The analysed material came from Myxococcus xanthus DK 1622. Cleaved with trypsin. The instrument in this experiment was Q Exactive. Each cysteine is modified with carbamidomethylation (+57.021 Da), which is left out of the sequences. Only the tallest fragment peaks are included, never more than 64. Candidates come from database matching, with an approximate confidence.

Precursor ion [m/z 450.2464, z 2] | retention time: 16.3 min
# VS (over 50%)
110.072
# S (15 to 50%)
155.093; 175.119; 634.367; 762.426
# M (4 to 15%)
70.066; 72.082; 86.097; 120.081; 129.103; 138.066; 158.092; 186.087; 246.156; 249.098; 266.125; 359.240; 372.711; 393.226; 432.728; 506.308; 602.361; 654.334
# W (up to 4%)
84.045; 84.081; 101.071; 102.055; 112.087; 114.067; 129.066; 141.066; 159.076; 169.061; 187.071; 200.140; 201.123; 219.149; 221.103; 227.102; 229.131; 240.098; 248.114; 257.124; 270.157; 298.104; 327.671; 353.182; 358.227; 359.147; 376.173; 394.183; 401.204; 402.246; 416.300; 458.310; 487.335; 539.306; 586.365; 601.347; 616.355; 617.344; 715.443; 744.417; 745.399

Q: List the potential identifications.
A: HQQLFAR - secure, 99%

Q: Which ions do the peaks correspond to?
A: immonium H 110.072; y6 762.426; y5 634.367; y1 175.119; b2 266.125; immonium L/I 86.097; immonium F 120.081; b2-NH3 249.098; y2 246.156; y4 506.308; y3 393.226; y1-NH3 158.092; b5 654.334; y6-NH3 745.399; b2-H2O 248.114; y5-NH3 617.344; immonium Q 101.071; immonium R-NH3 112.087; immonium Q-NH3 84.045; y2-NH3 229.131; b3-H2O 376.173; b5²⁺ 327.671; b3 394.183; internal QQ 257.124